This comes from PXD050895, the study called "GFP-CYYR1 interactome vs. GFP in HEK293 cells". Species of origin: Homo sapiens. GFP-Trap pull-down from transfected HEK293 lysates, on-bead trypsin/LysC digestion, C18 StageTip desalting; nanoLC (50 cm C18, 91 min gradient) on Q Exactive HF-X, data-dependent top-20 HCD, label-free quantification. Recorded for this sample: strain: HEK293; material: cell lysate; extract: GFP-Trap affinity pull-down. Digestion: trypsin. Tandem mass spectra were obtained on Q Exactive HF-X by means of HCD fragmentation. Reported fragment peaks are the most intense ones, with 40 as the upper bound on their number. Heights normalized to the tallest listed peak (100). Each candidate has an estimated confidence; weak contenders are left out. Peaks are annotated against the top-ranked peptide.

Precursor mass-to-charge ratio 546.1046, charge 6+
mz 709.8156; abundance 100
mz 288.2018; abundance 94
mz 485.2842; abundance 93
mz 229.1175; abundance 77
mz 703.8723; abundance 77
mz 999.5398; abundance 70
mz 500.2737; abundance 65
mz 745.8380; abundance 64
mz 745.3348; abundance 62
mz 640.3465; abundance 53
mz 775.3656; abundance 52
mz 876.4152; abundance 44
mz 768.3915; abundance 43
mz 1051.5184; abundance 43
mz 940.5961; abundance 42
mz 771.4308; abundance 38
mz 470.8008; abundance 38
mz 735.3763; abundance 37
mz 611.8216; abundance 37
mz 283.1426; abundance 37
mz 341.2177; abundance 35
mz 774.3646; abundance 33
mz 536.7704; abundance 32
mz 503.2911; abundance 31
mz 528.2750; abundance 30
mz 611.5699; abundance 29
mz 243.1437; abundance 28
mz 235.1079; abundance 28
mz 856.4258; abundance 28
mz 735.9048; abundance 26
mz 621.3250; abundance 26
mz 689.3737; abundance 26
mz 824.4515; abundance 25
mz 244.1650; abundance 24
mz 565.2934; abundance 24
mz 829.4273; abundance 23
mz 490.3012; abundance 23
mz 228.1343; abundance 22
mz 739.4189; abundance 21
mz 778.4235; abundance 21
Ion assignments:
mz,ion
490.3012,y4
940.5961,y8
470.8008,y8²⁺
283.1426,a2
First choice: YFDENAAEDFEKHESVEYKPPKKPFVK (0.60)
Neutral mass: 3270.584 Da